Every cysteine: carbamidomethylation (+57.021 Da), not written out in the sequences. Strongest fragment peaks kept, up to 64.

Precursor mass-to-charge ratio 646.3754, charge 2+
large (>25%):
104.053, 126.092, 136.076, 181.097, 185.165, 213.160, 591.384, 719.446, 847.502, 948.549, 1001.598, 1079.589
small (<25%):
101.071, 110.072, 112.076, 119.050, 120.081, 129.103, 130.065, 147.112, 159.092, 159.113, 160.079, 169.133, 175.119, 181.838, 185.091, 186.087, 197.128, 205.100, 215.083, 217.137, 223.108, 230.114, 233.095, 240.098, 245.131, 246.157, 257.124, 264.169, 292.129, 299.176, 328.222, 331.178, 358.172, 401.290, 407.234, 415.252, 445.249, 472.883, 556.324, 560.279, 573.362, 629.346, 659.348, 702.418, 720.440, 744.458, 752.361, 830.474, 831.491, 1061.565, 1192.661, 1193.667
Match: VLMTQQPR(+10)PVL
Posterior probability: 99%
Modifications: a heavy SILAC label on R8
Formula: C51[13C]6H100N12[15N]4O15S
Calculated monoisotopic mass: 1290.7357 Da
Explained intensity: 62%
Bonds covered: 8 of 10
Taxon: Homo sapiens
Measured neutral mass: 1290.736 Da
Peak annotations:
Q immonium 101.071
M immonium 104.053
internal PV-CO 169.133
a2 185.165
internal PV 197.128
internal MT-CO 205.100
b2 213.160
internal MT-H2O 215.083
internal LM-CO 217.137
internal TQ 230.114
internal MT 233.095
internal LM 245.131
internal QQ 257.124
internal PR(+10) 264.169
y3 328.222
internal TQQ 358.172
b4 445.249
y5 591.384
y6-NH3 702.418
y6 719.446
y7-NH3 830.474
y7 847.502
y8 948.549
b9 1061.565
y9 1079.589
y10 1192.661
y10 13C 1193.667

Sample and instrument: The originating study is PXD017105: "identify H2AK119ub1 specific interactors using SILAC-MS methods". Sample source (organism): Homo sapiens. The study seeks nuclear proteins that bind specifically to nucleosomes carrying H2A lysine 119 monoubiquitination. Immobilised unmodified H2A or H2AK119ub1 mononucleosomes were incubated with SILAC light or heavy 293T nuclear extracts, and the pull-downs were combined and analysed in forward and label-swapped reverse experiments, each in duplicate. Sample conditions: strain: HEK293T; material: nuclear extract pull-down; extract: mononucleosome pull-down, in-gel digest; bait: H2AK119ub1 mononucleosome and unmodified H2A mononucleosome mixed. enzyme=trypsin. MS/MS on Q Exactive, fragmentation by HCD.